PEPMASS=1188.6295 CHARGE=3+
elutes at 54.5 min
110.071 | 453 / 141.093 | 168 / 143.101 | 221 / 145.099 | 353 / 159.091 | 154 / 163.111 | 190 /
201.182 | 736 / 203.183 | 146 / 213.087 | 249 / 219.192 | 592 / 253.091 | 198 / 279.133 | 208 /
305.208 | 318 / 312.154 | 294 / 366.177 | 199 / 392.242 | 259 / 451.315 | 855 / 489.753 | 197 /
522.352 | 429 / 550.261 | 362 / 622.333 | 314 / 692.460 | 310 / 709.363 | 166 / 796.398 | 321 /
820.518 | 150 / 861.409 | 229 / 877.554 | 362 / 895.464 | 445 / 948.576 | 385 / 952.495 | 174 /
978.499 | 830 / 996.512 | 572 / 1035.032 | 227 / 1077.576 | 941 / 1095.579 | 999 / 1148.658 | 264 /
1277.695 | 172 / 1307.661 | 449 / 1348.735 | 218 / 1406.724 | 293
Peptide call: (itraq8)-STESSVTVPDVPSIHDLFAEAEAGGAGLAK(itraq8)
Estimated confidence: 99%
Calculated monoisotopic mass: 3562.8616 Da
Share of listed intensity explained: 72%
Cleavages seen: 19 of 29
Residues whose order the peaks leave open: T2-E3, P9-D10, P12-D16, A21-E22, A23-G24, G25-A26, G27-L28
Fragment matches: 110.071 = Imm-H, 213.087 = int PD, 253.091 = int HD, 312.154 = int VPD, 366.177 = int IHD, 392.242 = b1, 451.315 = y1, 522.352 = y2, 550.261 = int PSIHD, 622.333 = b3, 692.460 = y4, 709.363 = b4, 796.398 = b5, 820.518 = y6, 895.464 = b6, 948.576 = y8, 978.499 = b16²⁺, 996.512 = b7, 1035.032 = b17²⁺, 1077.576 = b8-H2O, 1095.579 = b8, 1148.658 = y10, 1277.695 = y11, 1307.661 = b10, 1348.735 = y12, 1406.724 = b11

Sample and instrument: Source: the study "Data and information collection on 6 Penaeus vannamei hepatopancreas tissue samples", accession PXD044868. This one is from Penaeus vannamei. Experimental condition: material: hepatopancreas; treatment: white spot syndrome virus infection; time: 12 h post infection. The digestion used trypsin. These spectra were measured on Q Exactive HF.